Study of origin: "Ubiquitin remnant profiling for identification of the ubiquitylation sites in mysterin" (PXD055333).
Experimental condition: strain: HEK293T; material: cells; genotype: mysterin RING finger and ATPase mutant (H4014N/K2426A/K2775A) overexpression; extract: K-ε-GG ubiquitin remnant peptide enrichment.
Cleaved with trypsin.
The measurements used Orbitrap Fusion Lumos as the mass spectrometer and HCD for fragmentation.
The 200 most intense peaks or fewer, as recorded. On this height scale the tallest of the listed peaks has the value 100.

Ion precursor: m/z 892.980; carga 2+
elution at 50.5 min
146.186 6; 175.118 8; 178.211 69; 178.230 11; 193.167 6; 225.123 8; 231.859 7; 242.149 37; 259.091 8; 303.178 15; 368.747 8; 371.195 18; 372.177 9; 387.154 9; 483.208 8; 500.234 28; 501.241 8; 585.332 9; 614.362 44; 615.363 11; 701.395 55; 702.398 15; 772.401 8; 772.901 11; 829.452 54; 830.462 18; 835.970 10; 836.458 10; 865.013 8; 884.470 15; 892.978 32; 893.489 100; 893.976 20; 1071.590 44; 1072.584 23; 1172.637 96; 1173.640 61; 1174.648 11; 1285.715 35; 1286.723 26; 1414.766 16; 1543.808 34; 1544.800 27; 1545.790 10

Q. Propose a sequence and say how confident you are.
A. LQEEITK[+114.0429]QSPTLQR
How sure: 99%
Not ruled out: -

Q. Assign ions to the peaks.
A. 175.118 = y1 | 225.123 = b2-17 | 242.149 = b2 | 259.091 = internal EE | 303.178 = y2 | 371.195 = b3 | 372.177 = internal EEI | 387.154 = internal QEE | 483.208 = b4-17 | 500.234 = b4 | 501.241 = b4 13C | 585.332 = internal ITK[+114.0429]Q | 614.362 = y5 | 615.363 = y5 13C | 701.395 = y6 | 702.398 = y6 13C | 772.401 = y12^2+ | 772.901 = y12^2+ 13C | 829.452 = y7 | 830.462 = y7 13C | 884.470 = parent-17^2+ | 892.978 = parent^2+ | 1071.590 = y8 | 1072.584 = y8 13C | 1172.637 = y9 | 1173.640 = y9 13C | 1174.648 = y9 13C2 | 1285.715 = y10 | 1286.723 = y10 13C | 1414.766 = y11 | 1543.808 = y12 | 1544.800 = y12 13C

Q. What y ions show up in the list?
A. y1, y2, y5, y6, y7, y8, y9, y10, y11 and y12.

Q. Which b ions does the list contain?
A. b2, b3 and b4.

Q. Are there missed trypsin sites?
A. The peptide contains none.